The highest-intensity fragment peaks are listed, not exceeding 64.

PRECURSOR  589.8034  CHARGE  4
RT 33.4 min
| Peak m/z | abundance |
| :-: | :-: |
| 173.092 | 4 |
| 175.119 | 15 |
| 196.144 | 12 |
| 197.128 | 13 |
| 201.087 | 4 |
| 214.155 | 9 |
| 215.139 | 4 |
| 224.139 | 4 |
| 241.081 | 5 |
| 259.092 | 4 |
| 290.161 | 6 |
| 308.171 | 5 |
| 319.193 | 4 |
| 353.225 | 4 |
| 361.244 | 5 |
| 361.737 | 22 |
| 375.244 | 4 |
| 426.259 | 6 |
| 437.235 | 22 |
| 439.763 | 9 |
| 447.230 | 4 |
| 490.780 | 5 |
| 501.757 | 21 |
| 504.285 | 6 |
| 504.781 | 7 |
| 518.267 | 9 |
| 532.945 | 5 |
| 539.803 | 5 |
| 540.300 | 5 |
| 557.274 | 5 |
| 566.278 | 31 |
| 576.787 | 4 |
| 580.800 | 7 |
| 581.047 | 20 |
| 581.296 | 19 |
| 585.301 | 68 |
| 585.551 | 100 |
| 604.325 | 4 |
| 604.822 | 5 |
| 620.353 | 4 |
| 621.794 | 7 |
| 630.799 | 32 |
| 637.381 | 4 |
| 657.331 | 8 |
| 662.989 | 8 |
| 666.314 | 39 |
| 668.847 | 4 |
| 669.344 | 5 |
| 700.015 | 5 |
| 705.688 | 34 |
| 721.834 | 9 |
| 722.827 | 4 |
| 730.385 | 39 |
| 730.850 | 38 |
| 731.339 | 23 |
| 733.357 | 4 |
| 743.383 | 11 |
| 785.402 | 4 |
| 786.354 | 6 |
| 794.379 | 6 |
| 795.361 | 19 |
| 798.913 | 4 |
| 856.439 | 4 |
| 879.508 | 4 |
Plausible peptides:
- QLKRQLEEAEEEAQRANASR - very strong
Formula: C95H162N34O36
Theoretical neutral mass: 2355.1891 Da
Share of listed intensity explained: 67%
Bonds covered: 12 of 19
Protein match: Myosin-9 (MYH9, P35579)
Taxon: Homo sapiens
Measured neutral mass: 2355.184 Da
Annotation: 173.092 [internal-EA-CO]; 175.119 [y1]; 201.087 [internal-EA]; 214.155 [a2]; 224.139 [b2-H2O]; 241.081 [internal-EE-H2O]; 259.092 [internal-EE]; 319.193 [b5-NH3++]; 375.244 [b6-H2O++]; 437.235 [y8++]; 439.763 [b7-H2O++]; 447.230 [y4]; 501.757 [y9++]; 504.285 [b8-H2O++]; 504.781 [b8-NH3++]; 518.267 [y5]; 539.803 [b9-H2O++]; 540.300 [b9-NH3++]; 557.274 [y10-H2O++]; 566.278 [y10++]; 585.301 [parent-H2O++++]; 585.551 [parent-NH3++++]; 604.325 [b10-H2O++]; 604.822 [b10-NH3++]; 621.794 [y11-H2O++]; 630.799 [y11++]; 637.381 [b5-NH3]; 662.989 [y17+++]; 666.314 [y12++]; 668.847 [b11-H2O++]; 669.344 [b11-NH3++]; 705.688 [y18+++]; 721.834 [y13-H2O++]; 743.383 [y19+++]; 785.402 [y7-NH3]; 786.354 [y14-H2O++]; 795.361 [y14++]; 856.439 [y8-NH3]; 879.508 [b7-NH3]

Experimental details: The biological material was derived from Homo sapiens. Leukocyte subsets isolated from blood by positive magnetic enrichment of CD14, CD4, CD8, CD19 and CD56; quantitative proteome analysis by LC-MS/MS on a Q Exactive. Sample conditions: clinical group: rheumatoid arthritis; material: CD14+ monocytes; method: LC-MS/MS Q Exactive. Peptides were generated by digestion with trypsin. Acquired with HCD fragmentation.